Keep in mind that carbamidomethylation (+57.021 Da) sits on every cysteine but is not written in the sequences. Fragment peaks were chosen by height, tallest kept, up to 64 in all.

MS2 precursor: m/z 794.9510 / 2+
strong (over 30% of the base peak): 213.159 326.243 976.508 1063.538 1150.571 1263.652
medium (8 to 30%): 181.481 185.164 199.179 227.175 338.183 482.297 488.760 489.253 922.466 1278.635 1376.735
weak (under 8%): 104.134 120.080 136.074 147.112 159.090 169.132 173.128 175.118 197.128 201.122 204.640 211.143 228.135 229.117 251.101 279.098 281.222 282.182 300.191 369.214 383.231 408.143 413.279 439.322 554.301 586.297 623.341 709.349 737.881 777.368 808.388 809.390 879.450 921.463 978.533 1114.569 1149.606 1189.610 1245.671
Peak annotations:
  136.074 imm(Y)
  173.128 internal LS-CO
  175.118 y1
  185.164 a2
  199.179 internal LL-CO
  201.122 internal LS
  213.159 b2
  227.175 internal LL
  326.243 b3
  338.183 y2
  439.322 b4
  488.760 y8^2
  709.349 y5
  879.450 y7
  976.508 y8
  1063.538 y9
  1150.571 y10
  1263.652 y11
  1376.735 y12
Interpretation: VLLLSSPGLEELYR
Assignment confidence: 99%
Modified residues: none
Theoretical neutral mass: 1587.8872 Da
Mass error: +0.1 ppm
Matched intensity: 69%
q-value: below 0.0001
Source protein: Cell cycle and apoptosis regulator protein 2 (CCAR2, Q8N163)
Taxon: Homo sapiens
Measured neutral mass: 1587.887 Da
Order not shown by the fragments: V1-L2, G8-L9, E10-L12

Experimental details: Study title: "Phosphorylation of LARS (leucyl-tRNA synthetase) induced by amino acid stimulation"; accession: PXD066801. The sample originates from Homo sapiens. Proteolysis was carried out with trypsin. Tandem mass spectra were obtained on Orbitrap Eclipse.